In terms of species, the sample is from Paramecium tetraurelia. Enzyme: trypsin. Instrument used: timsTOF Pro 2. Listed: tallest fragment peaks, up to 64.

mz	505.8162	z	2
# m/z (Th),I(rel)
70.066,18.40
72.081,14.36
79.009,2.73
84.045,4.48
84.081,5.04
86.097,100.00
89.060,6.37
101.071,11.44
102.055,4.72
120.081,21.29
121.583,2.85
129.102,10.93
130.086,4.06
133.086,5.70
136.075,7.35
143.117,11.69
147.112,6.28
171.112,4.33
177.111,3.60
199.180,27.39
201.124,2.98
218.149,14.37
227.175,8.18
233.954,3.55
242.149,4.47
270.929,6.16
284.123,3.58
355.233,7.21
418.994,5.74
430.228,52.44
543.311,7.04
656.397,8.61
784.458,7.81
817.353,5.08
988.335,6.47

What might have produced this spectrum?
ILQLIPDAK
Assignment confidence: near certain, 99%
Lower-ranked matches: n/a

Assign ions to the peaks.
70.066 [imm P] | 84.045 [imm Q-NH3] | 84.081 [imm K-NH3] | 86.097 [imm L/I] | 101.071 [imm Q] | 129.102 [y1-H2O] | 130.086 [y1-NH3] | 147.112 [y1] | 199.180 [a2] | 201.124 [y2-NH3] | 218.149 [y2] | 227.175 [b2] | 242.149 [internal LQ] | 284.123 [internal PDA] | 355.233 [b3] | 430.228 [y4] | 543.311 [y5] | 656.397 [y6] | 784.458 [y7]